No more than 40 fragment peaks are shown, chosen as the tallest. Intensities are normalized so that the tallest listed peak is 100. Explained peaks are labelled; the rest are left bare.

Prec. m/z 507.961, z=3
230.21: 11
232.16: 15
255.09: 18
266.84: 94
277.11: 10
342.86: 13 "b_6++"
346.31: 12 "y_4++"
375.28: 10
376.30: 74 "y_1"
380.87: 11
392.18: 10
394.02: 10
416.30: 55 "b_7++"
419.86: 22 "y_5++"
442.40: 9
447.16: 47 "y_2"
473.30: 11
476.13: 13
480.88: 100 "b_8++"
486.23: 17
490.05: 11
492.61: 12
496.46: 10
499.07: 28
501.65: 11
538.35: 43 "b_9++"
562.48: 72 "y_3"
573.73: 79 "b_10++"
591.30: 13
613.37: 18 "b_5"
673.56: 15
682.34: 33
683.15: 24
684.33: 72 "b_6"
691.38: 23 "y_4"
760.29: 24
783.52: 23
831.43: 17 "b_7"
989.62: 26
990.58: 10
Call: [+229.1629]-AALGAAFEDAK[+229.1629] (firm)
PTMs: a TMT 6/10/11-plex tag on the N-terminus and a TMT 6/10/11-plex tag on K11
Theoretical neutral mass: 1520.8604 Da
Matched intensity: 57%
Bonds covered: 6 of 10
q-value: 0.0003
Source protein: Uncharacterized protein (PAPYR_306, A0ABQ8UX58)
Species: Paratrimastix pyriformis
Observed mass: 1520.861 Da
Order not shown by the fragments: A1-A5

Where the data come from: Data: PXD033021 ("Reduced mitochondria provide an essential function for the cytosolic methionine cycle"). The sample was obtained from Paratrimastix pyriformis. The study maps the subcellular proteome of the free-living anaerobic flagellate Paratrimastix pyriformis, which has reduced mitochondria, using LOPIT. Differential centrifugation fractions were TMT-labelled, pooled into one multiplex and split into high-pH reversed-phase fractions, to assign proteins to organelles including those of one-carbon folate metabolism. Sample details: material: cells; tmt channels: differential centrifugation subcellular fractions (LOPIT). Enzyme: trypsin. The mass spectrometer used was Orbitrap Fusion, with CID as the fragmentation method. Expect fragment mass errors of up to 0.5 m/z.